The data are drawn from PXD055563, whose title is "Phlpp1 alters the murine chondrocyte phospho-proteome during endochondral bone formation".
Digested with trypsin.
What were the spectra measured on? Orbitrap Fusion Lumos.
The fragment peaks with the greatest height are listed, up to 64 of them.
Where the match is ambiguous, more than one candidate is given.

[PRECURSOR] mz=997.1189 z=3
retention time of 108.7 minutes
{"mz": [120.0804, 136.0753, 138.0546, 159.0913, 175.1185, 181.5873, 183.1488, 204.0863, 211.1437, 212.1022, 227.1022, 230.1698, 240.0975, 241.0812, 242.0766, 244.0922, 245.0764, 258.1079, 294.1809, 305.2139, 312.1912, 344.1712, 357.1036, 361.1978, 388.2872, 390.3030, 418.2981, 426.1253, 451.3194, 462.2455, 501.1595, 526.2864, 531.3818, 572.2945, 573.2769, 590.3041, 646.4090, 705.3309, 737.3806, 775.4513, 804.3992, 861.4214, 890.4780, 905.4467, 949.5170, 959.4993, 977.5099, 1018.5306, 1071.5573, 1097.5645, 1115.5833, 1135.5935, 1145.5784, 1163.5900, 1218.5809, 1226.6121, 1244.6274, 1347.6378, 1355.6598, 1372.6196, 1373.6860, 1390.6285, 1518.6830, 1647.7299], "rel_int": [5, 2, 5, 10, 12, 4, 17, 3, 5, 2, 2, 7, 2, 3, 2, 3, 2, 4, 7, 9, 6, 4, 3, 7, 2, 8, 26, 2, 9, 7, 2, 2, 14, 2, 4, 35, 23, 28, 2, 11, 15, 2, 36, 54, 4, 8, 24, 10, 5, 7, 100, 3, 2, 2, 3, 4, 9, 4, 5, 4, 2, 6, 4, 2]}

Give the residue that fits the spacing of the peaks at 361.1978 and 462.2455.
For a gap of 101.0477, the match is threonine (T), with residue mass 101.0477.

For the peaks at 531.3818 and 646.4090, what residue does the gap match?
The gap amounts to 115.0272; the matching residue is aspartate (D) at residue mass 115.0269.

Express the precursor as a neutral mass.
The value is 2988.335 Da, the product of (m/z − 1.00728) and 3.

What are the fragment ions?
175.1185: y(1) +R | 361.1978: y(2) +W | 462.2455: y(3) +T | 590.3041: y(4) +Q | 705.3309: y(5) +D | 804.3992: y(6) +V | 905.4467: y(7) +T | 1018.5306: y(8) +I | 1115.5833: y(9) +P | 1244.6274: y(10) +E | 418.2981: b(1) +[+304.2071]-I | 531.3818: b(2) +L | 646.4090: b(3) +D | 775.4513: b(4) +E | 890.4780: b(5) +D | 977.5099: b(6) +S | 1163.5900: b(7) +W | 344.1712: y(2)-17 | 572.2945: y(4)-18 | 573.2769: y(4)-17 | 1097.5645: y(9)-18 | 1226.6121: y(10)-18 | 1355.6598: y(11)-17 | 959.4993: b(6)-18 | 1145.5784: b(7)-18 | 1347.6378: b(9)-98 | 1647.7299: b(12)-98 | 390.3030: a(1) | 949.5170: a(6) | 1135.5935: a(7) | 183.1488: int PI-28 | 211.1437: int PI | 227.1022: int EP | 240.0975: int QE-18 | 244.0922: int DQ | 245.0764: int DE | 258.1079: int QE | 294.1809: int PIT-18 | 312.1912: int PIT | 526.2864: int PITVD | 159.0913: W immonium | 305.2139: whole tag

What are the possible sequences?
#1 [+304.2071]-ILDEDSWS[+79.9663]DGDQEPITVDQTWR - high, 99%

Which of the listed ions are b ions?
b1, b2, b3, b4, b5, b6 and b7.

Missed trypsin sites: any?
The peptide contains none.